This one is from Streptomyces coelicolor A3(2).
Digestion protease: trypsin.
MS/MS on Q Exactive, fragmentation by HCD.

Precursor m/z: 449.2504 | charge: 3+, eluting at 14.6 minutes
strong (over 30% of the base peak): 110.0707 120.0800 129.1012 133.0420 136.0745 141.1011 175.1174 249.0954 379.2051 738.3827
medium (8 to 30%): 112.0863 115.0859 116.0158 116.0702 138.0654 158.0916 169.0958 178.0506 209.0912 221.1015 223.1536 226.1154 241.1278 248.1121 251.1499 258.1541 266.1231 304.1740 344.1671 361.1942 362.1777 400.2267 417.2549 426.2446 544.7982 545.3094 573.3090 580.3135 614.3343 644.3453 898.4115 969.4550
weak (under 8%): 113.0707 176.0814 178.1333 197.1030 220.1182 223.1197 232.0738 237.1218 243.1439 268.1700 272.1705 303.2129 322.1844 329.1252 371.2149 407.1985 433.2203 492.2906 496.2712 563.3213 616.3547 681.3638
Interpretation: TRPAFAAGSVGRR
P(correct): 99%
Monoisotopic mass: 1344.7375 Da
Precursor error: -6.0 ppm
Backbone bonds with an ion: 6 of 12
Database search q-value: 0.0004
From protein: Exopolysaccharide phosphotransferase SCO2594 (SCO2594, Q9L1I2)
Organism: Streptomyces coelicolor
Observed mass: 1344.729 Da
Interpreted peaks:
y1: 175.12
y10^2: 496.27
y11^2: 544.80
b2: 258.15
b4: 426.24
b5: 573.31
b6: 644.35
y1-17: 158.09
y3-17: 371.21
y6-17: 614.33
b2-17: 241.13
a6: 616.35
immonium R-17: 112.09
immonium F: 120.08
Probable co-eluting peptide: LQHIAC(+57.02)PAC(+57.02)GTYNKR, charge 4, m/z 447.97; its peaks: y2 303.21, b3 379.21, y3 417.25, b4 492.29, b5 563.32, y4 580.31, y5 681.36, y6 738.38, y7 898.41, y8 969.46